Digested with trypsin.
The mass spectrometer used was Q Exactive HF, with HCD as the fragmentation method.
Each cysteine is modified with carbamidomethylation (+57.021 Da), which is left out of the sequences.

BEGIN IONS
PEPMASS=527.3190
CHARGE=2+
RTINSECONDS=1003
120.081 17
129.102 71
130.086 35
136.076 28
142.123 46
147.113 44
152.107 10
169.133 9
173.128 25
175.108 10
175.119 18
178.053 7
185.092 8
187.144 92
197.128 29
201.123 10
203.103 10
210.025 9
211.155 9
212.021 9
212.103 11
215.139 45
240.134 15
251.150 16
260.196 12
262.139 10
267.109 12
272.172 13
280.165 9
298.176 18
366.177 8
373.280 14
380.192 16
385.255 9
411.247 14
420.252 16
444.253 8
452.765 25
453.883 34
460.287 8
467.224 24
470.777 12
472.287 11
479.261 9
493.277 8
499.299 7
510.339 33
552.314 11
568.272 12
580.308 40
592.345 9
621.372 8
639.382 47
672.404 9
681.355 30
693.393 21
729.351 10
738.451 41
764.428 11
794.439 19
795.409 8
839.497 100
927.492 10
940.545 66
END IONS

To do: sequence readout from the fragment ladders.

Neutral mass 1052.623 Da (precursor m/z 527.3190, 2+).

y-ion ladder, read starting at the C-terminus, from H2O plus a proton (19.018):
y1 147.113: +128.095 = K
y2 260.196: +113.083 = L/I
y3 373.280: +113.084 = L/I
y4 510.339: +137.059 = H
y5 639.382: +129.043 = E
y6 738.451: +99.069 = V
y7 839.497: +101.046 = T
y8 940.545: +101.048 = T
Delta mass, final y ion to intact peptide (MH+): 113.09 = L/I

b series (read from the N-terminus; start 1.007, a proton):
b2 215.139: +214.132 = maybe L/I + T; order not shown
b(n) 681.355: +466.216 = an unresolved gap
b(n) 794.439: +113.084 = L/I
From the last b ion to the whole peptide (MH+, less water): 241.18 = maybe K + L/I; order not shown

The sequence assigned to this spectrum is ITTVEHLLK, and its computed mass is 1052.623 Da. The ladders do not distinguish L from I.

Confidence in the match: 99%
Peaks accounted for: y1-H2O 129.10, y1-NH3 130.09, y1 147.11, internal TV-CO 173.13, internal TT-CO 175.11, internal TT-H2O 185.09, a2 187.14, b2-H2O 197.13, internal TV 201.12, internal TT 203.10, b2 215.14, internal HL 251.15, y2 260.20, internal EH 267.11, b3-H2O 298.18, internal VEH 366.18, y3 373.28, internal EHL 380.19, y7-H2O^2 411.25, y7^2 420.25, internal TVEH 467.22, y8^2 470.78, internal VEHL 479.26, internal EHLL 493.28, y4 510.34, y5-H2O 621.37, y5 639.38, b6 681.36, y6 738.45, b7 794.44, y7 839.50, y8 940.55